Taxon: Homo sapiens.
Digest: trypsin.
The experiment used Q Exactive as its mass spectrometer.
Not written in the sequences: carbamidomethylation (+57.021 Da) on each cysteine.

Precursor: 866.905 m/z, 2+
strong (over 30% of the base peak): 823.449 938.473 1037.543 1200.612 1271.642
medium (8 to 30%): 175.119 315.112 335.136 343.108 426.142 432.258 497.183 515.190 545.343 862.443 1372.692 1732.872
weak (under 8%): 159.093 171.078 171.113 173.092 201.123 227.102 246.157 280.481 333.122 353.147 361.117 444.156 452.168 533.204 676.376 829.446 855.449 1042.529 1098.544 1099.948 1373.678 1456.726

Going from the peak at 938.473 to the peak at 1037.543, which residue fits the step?
The interval measures 99.070 and matches valine (V), residue mass 99.068.

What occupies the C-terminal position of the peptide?
Arginine (R)

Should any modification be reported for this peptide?
Modifications to report: none.

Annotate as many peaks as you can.
171.113 [internal-VA] | 173.092 [a2+] | 175.119 [y1+] | 201.123 [internal-IS] | 246.157 [y2+] | 333.122 [a3+] | 343.108 [b3-H2O+] | 361.117 [b3+] | 432.258 [y4+] | 444.156 [b4-H2O+] | 515.190 [b5-H2O+] | 533.204 [b5+] | 545.343 [y5+] | 676.376 [y6+] | 823.449 [y7+] | 938.473 [y8+] | 1037.543 [y9+] | 1200.612 [y10+] | 1271.642 [y11+] | 1372.692 [y12+]

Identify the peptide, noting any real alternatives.
EACTAYVDFMISVAR (prob. 99%)

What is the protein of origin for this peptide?
Neprilysin (MME, P08473), residues 240 to 254.

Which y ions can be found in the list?
y1, y2, y4, y5, y6, y7, y8, y9, y10, y11 and y12.

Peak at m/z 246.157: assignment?
The ion at m/z 246.157 is y2+, corresponding to the last 2 residues (AR), charge 1+.